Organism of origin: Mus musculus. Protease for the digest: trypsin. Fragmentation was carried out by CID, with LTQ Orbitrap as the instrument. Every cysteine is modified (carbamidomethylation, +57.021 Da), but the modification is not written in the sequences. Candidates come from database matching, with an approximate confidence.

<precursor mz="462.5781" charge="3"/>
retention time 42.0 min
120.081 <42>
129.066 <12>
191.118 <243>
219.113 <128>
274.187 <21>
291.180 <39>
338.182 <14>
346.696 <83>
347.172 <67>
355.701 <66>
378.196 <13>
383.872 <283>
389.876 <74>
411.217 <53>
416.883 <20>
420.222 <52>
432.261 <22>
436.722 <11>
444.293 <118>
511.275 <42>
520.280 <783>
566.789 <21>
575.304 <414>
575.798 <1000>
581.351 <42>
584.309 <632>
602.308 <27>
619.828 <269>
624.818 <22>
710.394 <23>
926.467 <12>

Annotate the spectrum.
ion	m/z
immonium F	120.081
a2	191.118
b2	219.113
y2	274.187
y5^2+	291.180
y6-H2O^2+	346.696
b3	347.172
y6^2+	355.701
y10^3+	389.876
y7-H2O^2+	411.217
y7^2+	420.222
y4	444.293
y9-H2O^2+	511.275
y9^2+	520.280
y10-H2O^2+	575.304
y10-NH3^2+	575.798
y5	581.351
y10^2+	584.309
y11^2+	619.828
y6	710.394
y8	926.467

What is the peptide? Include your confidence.
#1 FAQLSEEHGIVR - secure, 99%